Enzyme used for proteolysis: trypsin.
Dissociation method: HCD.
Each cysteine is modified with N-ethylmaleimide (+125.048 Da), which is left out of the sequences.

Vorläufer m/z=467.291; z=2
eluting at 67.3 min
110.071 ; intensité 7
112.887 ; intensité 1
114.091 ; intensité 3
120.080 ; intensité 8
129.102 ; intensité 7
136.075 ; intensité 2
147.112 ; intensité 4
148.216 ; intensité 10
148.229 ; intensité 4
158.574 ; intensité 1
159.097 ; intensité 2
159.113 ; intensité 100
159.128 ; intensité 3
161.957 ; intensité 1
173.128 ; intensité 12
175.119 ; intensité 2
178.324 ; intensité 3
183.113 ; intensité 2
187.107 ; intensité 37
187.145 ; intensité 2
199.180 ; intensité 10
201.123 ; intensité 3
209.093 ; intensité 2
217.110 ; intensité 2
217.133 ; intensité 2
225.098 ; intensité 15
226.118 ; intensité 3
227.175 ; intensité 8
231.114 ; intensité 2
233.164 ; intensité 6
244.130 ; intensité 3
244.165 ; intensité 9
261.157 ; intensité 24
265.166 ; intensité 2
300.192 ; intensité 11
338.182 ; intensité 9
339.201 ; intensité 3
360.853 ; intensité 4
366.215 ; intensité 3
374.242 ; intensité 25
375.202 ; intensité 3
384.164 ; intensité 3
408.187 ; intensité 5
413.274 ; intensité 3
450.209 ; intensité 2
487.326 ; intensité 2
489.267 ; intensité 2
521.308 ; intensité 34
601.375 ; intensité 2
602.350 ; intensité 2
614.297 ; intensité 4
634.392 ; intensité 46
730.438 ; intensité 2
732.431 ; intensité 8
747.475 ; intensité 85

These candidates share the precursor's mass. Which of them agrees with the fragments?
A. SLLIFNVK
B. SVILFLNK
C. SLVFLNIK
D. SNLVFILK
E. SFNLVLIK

B

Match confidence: 0.99
Assigned peaks:
imm(F): 120.080
y1-H2O: 129.102
y1: 147.112
a2: 159.113
b2: 187.107
internal IL-CO: 199.180
internal IL: 227.175
y2-NH3: 244.130
y2: 261.157
b3: 300.192
y3: 374.242
internal FLN: 375.202
b4: 413.274
internal ILFL: 487.326
y4: 521.308
y5: 634.392
y6: 747.475